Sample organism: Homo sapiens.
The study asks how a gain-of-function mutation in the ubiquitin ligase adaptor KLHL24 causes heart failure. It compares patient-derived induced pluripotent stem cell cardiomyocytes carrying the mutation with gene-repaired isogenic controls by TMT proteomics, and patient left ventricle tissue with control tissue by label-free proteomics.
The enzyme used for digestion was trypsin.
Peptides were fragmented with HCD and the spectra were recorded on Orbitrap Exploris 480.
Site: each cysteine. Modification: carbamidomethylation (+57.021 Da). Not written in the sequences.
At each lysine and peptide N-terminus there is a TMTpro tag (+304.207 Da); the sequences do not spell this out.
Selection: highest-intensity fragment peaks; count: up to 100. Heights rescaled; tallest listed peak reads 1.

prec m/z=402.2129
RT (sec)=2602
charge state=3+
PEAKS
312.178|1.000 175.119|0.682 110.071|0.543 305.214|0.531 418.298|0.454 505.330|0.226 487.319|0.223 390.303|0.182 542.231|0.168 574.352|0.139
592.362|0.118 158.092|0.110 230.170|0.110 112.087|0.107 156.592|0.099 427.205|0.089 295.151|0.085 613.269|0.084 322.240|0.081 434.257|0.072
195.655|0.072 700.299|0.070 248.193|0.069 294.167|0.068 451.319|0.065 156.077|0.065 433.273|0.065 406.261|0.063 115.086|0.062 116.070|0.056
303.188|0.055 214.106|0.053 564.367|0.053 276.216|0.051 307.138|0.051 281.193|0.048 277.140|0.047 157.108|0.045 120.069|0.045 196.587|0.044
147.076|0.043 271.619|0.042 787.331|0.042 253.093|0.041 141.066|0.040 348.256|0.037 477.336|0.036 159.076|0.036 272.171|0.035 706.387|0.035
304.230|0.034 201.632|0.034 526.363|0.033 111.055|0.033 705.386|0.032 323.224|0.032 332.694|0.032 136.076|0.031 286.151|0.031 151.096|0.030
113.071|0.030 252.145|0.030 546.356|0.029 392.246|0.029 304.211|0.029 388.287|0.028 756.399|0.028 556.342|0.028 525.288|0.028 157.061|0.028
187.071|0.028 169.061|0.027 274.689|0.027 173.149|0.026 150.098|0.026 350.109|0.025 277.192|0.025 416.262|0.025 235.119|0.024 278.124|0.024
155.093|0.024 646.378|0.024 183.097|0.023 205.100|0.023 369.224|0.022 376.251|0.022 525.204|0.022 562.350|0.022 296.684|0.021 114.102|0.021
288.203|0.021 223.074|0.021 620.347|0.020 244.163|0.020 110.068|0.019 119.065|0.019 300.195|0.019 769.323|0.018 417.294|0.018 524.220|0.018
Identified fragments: 175.119 = y1 +R | 312.178 = y2 +H | 156.592 = y2++ | 427.205 = y3 +D | 214.106 = y3++ | 542.231 = y4 +D | 271.619 = y4++ | 613.269 = y5 +A | 307.138 = y5++ | 700.299 = y6 +S | 787.331 = y7 +S | 418.298 = b1 +L | 505.330 = b2 +S | 592.362 = b3 +S | 157.108 = y1-H2O | 158.092 = y1-NH3 | 294.167 = y2-H2O | 295.151 = y2-NH3 | 205.100 = y3-H2O++ | 524.220 = y4-H2O | 525.204 = y4-NH3 | 769.323 = y7-H2O | 487.319 = b2-H2O | 574.352 = b3-H2O | 390.303 = a1 | 477.336 = a2 | 564.367 = a3 | 141.066 = int. SA-H2O | 159.076 = int. SA | 187.071 = int. AD | 253.093 = int. DH | 110.071 = Imm-H | 112.087 = Imm-R-NH3 | 305.214 = cleaved tag
Call: LSSADDHR (0.99)
Elemental formula: C43[13C]7H82N14[15N]2O18 | Error: +0.0 ppm | Backbone bonds with an ion: 7 of 7 | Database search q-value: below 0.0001 | Species: Homo sapiens | Neutral mass: 1203.617 Da | Order not shown by the fragments: none